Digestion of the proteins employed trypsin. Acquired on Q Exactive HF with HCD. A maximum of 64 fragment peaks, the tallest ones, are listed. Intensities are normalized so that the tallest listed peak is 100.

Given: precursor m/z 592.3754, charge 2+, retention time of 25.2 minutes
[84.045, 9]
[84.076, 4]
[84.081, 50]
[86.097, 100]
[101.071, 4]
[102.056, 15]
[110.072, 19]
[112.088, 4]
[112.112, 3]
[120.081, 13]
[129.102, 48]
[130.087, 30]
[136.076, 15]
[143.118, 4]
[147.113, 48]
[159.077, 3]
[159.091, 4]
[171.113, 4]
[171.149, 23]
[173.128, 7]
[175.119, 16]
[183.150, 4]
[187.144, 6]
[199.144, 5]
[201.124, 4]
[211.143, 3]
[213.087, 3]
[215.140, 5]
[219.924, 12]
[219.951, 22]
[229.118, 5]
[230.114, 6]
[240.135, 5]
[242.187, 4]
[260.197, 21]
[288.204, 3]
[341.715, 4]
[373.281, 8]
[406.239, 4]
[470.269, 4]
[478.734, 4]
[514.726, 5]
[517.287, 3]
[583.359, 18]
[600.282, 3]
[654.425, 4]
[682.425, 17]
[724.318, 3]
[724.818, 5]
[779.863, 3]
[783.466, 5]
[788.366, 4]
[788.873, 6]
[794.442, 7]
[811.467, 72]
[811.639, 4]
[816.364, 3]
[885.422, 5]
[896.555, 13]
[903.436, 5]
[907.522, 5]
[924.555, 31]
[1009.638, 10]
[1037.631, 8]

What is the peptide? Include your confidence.
KLNNVIELLK
Chance of being right: 98%

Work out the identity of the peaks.
E-H2O immonium 84.05
K-NH3 immonium 84.08
L/I immonium 86.10
E immonium 102.06
y1-H2O 129.10
y1-NH3 130.09
y1 147.11
b2 242.19
y2 260.20
b6^2 341.72
y3 373.28
b7^2 406.24
b4 470.27
a6 654.43
b6 682.43
b7-NH3 794.44
b7 811.47
a8 896.56
b8-NH3 907.52
b8 924.56
a9 1009.64
b9 1037.63

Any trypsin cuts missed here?
No cut occurred after K1, so the count is 1.

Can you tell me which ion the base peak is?
m/z 86.097: L/I immonium, the immonium ion of leucine or isoleucine.